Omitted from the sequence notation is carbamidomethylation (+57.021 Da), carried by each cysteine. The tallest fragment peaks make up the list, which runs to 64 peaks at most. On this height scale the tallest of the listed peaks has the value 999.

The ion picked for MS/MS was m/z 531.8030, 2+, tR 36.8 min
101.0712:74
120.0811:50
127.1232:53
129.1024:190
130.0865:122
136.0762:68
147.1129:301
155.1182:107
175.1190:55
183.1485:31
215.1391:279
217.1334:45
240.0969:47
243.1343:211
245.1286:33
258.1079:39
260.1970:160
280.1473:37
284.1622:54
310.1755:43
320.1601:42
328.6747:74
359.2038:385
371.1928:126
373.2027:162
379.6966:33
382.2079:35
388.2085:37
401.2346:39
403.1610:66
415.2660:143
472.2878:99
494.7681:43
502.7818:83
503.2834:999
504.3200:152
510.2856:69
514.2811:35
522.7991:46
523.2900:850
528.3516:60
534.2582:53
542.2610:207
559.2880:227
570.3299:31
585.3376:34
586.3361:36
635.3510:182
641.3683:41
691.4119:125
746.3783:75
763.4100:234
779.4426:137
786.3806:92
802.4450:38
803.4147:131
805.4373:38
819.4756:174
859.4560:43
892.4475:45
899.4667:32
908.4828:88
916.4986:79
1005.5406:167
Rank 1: (+26.02)-KEFQPFLK (0.90)
Precursor mass error: +0.5 ppm; Backbone bonds with an ion: 6 of 7; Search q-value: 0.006; Order not fixed by the main ion series: F3-Q4
Interpreted peaks:
| m/z | ion |
|---|---|
| 523.2900 | precursor-17^2 |
| 147.1129 | y1 |
| 559.2880 | b4 |
| 542.2610 | b4-17 |
| 129.1024 | y1-18 |
| 260.1970 | y2 |
| 504.3200 | y4 |
| 779.4426 | y6 |
| 803.4147 | b6 |
| 130.0865 | y1-17 |
| 155.1182 | b1 |
| 786.3806 | b6-17 |
| 908.4828 | y7 |
| 916.4986 | b7 |
| 328.6747 | b5^2 |
| 101.0712 | imm. Q |
| 284.1622 | b2 |
| 127.1232 | a1 |
| 120.0811 | imm. F |
| 522.7991 | precursor-18^2 |
| 320.1601 | b5-17^2 |
| 280.1473 | b4^2 |
| 899.4667 | b7-17 |

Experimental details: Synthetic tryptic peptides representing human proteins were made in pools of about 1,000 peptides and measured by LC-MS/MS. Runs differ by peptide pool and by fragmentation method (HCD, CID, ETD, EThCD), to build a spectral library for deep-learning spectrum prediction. The sample: run type: standard; material: synthetic tryptic peptide pool. Instrument and fragmentation method: Orbitrap Fusion ETD, HCD. No biological sample was used; the peptides were synthesised.